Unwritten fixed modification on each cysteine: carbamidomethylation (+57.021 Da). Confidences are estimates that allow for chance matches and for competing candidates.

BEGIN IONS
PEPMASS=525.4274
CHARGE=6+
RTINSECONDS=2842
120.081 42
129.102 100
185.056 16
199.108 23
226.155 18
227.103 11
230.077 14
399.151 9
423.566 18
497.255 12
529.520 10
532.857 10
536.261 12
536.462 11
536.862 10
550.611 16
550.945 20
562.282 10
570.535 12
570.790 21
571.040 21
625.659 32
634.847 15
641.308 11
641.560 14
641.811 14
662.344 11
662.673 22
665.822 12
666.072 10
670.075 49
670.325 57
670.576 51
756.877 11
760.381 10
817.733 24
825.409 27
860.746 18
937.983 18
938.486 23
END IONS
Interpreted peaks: 634.847 [y10++]; 423.566 [y10+++]; 756.877 [y12++]; 825.409 [y13++]; 550.611 [y13+++]; 937.983 [y15++]; 625.659 [y15+++]; 760.381 [y18+++]; 817.733 [y20+++]; 860.746 [y21+++]; 230.077 [b2]; 129.102 [y1-H2O]; 226.155 [y2-H2O]; 399.151 [int. PEGD]; 120.081 [F immonium]; 550.945 [y13+++ isotope]; 938.486 [y15++ isotope]
Candidate sequences:
- DNLKPEGDFEQPKHDEWRPAERQTPK (90%)
Modifications: none
Chemical formula: C137H207N41O45
Calculated monoisotopic mass: 3146.5170 Da
Matched intensity: 49%
Backbone bonds with an ion: 8 of 25
Protein: Titin isoform X1 (LOC113495447, A0A7E5VNR1)
Protein's organism: Trichoplusia ni
Neutral mass: 3146.521 Da
Residues the ladder does not order: D1-N2, L3-P5, G7-D8, F9-Q11, P12-K13, D15-E16, W17-K26

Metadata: In terms of species, the sample is from Trichoplusia ni. Sample conditions: strain: High Five cells; material: purified recombinant human UBR4/KCMF1/CALM1 complex with copurified insect proteins; extract: HisTrap affinity and size-exclusion purification. The proteins were cleaved with trypsin. Which instrument and fragmentation? Orbitrap Exploris 480 and HCD.